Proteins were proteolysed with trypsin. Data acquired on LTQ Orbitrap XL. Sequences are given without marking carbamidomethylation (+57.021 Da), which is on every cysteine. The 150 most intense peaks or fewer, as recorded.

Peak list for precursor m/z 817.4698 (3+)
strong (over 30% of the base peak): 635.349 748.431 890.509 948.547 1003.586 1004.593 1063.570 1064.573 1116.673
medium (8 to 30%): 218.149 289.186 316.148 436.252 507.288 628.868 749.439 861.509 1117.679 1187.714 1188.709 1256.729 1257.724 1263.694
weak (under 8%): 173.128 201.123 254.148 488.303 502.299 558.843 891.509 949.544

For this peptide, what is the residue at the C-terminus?
Lysine, symbol K.

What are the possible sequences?
LGLLLGHDALLASLDSLIQAFAAK
Estimated confidence: 0.99

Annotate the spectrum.
y2-NH3 201.123
y2 218.149
y5^2+ 254.148
y3 289.186
int SLD 316.148
y4 436.252
b10^2+ 502.299
y5 507.288
b11^2+ 558.843
b13-H2O^2+ 628.868
y6 635.349
y7 748.431
y7 M+1 749.439
y8 861.509
b9 890.509
b9 M+1 891.509
y9 948.547
y9 M+1 949.544
b10 1003.586
b10 M+1 1004.593
y10 1063.570
y10 M+1 1064.573
b11 1116.673
b11 M+1 1117.679
b12 1187.714
b12 M+1 1188.709
b13-H2O 1256.729
b13-H2O M+1 1257.724
y12 1263.694

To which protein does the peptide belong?
Aspartate ammonia-lyase (aspA, Q88C45), residues 159 to 182.

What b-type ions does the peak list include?
b9, b10, b11 and b12.